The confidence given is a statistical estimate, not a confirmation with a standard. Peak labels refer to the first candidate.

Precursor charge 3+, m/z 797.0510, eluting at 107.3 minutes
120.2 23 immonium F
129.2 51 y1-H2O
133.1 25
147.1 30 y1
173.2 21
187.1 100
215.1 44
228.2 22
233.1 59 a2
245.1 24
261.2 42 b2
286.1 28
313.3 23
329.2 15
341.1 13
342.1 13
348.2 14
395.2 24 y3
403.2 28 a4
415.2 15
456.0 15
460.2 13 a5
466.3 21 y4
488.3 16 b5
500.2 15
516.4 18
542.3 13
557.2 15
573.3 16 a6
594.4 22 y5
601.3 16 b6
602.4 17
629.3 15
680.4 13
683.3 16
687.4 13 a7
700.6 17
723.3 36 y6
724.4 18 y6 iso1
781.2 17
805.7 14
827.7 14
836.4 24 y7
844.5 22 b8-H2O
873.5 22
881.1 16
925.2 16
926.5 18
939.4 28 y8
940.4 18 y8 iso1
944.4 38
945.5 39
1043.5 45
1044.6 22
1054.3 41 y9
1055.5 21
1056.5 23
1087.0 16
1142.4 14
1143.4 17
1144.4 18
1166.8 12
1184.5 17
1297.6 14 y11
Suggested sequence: LFIGGLNFETNEDCLEQAFTK - 0.99
Modifications: none; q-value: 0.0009; Source protein: Cold-inducible RNA-binding protein A (cirbp-a, O93235); Neutral mass: 2388.131 Da; Residues the ladder does not order: L1-F2, I3-G5, N7-T10, N11-E12, F19-T20

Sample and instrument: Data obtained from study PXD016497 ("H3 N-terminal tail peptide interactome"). The origin of the sample is Xenopus laevis. Recorded for this sample: material: egg extract; extract: biotinylated H3.3 N-terminal tail peptide pull-down, streptavidin beads. enzyme=trypsin. Fragmentation: HCD; instrument: Orbitrap Fusion. MS2 resolution: low (0.5 m/z tolerance).